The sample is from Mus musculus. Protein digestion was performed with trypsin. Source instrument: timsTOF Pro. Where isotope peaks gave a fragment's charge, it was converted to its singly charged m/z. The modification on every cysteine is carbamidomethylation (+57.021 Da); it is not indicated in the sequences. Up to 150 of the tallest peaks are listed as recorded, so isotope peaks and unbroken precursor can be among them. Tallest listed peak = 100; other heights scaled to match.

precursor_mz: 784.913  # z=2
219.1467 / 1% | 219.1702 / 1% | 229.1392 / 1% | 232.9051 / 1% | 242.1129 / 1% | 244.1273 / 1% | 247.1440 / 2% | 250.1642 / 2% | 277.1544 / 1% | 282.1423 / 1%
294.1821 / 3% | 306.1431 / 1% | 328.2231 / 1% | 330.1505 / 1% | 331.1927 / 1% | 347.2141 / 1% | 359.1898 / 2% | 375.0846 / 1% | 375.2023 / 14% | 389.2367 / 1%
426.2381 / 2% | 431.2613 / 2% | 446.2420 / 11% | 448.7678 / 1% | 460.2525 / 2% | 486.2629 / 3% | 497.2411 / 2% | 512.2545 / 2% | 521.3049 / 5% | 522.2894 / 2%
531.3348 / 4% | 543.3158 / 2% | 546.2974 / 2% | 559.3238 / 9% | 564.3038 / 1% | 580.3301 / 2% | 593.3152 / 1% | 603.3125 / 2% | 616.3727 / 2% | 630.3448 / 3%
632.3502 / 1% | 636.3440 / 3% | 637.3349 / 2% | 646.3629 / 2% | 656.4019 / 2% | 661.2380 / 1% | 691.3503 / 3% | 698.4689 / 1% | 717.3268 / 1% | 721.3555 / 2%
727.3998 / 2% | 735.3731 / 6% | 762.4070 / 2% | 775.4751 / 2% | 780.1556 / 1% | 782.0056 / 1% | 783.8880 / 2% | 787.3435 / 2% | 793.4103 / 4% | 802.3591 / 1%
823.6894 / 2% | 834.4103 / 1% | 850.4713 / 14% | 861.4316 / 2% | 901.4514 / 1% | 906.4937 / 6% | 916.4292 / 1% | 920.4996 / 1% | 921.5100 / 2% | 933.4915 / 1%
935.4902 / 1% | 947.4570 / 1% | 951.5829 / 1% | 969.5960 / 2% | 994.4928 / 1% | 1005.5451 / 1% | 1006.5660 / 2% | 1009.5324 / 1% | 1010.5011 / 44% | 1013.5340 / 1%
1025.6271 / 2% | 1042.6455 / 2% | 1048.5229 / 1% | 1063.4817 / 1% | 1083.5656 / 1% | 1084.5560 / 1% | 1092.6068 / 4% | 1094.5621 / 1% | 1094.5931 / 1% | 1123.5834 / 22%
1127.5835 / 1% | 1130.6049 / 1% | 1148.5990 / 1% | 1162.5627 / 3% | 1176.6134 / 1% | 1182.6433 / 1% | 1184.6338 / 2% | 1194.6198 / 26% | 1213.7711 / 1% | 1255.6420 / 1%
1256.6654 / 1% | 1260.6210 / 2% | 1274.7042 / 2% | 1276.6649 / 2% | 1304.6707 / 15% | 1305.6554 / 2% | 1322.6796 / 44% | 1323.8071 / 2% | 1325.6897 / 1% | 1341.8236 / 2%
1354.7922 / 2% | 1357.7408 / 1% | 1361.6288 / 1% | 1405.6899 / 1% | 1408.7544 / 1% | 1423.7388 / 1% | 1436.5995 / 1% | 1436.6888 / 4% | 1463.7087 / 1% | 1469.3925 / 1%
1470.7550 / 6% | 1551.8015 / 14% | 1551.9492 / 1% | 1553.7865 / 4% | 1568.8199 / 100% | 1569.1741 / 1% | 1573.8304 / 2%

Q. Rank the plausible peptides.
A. VFQALCK[+86.0368]DNIFK
Reliability: 90%

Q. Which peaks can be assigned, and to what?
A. 294.18 = y2; 521.30 = y4; 636.34 = y5; 850.47 = y6; 1010.50 = y7; 1123.58 = y8; 1194.62 = y9; 1322.68 = y10; 735.37 = y11++; 247.14 = b2; 375.20 = b3; 446.24 = b4; 559.32 = b5; 933.49 = b7; 1048.52 = b8; 1162.56 = b9; 277.15 = y2-NH3; 497.24 = y7-NH3++; 1176.61 = y9-H2O; 1304.67 = y10-H2O; 1305.66 = y10-NH3; 1405.69 = b11-NH3; 219.15 = a2; 347.21 = a3; 1568.82 = precursor

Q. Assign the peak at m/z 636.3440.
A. m/z 636.3440, ion y5, the last 5 residues (DNIFK), charge 1+.

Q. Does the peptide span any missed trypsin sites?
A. No, none.

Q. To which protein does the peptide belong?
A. Solute carrier family 12 member 1 (Slc12a1, P55014), residues 514 to 525.

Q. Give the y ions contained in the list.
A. y2, y4, y5, y6, y7, y8, y9, y10 and y11.